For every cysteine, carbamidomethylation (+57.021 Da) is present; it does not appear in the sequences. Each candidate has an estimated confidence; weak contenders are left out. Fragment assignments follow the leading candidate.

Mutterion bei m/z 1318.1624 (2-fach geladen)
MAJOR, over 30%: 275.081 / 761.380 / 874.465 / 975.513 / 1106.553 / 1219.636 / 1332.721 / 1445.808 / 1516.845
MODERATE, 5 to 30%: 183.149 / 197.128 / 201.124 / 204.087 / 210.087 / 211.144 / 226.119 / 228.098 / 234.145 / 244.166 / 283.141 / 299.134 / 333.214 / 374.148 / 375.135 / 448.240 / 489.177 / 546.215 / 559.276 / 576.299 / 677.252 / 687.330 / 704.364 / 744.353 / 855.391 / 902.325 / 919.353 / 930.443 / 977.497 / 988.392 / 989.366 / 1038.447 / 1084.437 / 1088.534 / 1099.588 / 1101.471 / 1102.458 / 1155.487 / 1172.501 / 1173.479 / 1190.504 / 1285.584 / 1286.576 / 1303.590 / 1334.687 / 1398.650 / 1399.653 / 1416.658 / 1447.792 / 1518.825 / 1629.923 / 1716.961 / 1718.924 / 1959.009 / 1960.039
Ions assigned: [(201.124, "internal SL"), (234.145, "y2"), (275.081, "b3"), (333.214, "y3"), (374.148, "b4"), (375.135, "internal CVD"), (448.240, "y4"), (489.177, "b5"), (559.276, "y5-NH3"), (576.299, "y5"), (677.252, "b7"), (687.330, "y6-NH3"), (704.364, "y6"), (744.353, "y7-NH3"), (761.380, "y7"), (874.465, "y8"), (902.325, "b9-NH3"), (919.353, "b9"), (975.513, "y9"), (988.392, "b10-H2O"), (989.366, "b10-NH3"), (1088.534, "y10-H2O"), (1101.471, "b11-H2O"), (1102.458, "b11-NH3"), (1106.553, "y10"), (1172.501, "b12-H2O"), (1173.479, "b12-NH3"), (1190.504, "b12"), (1219.636, "y11"), (1285.584, "b13-H2O"), (1286.576, "b13-NH3"), (1303.590, "b13"), (1332.721, "y12"), (1399.653, "b14-NH3"), (1445.808, "y13"), (1516.845, "y14"), (1629.923, "y15"), (1716.961, "y16")]
Suggested sequence: GGCVDSTNQSLALLLMTLGQQDVSK 0.99
Modifications: only the fixed ones
Theoretical neutral mass: 2634.2993 Da
Share of listed intensity explained: 80%
Backbone bonds with an ion: 19 of 24
Species: Homo sapiens

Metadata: Species: Homo sapiens. The sample: material: cell line; strain: OVCAR5. Protease: trypsin. MS2 fragmentation method: HCD.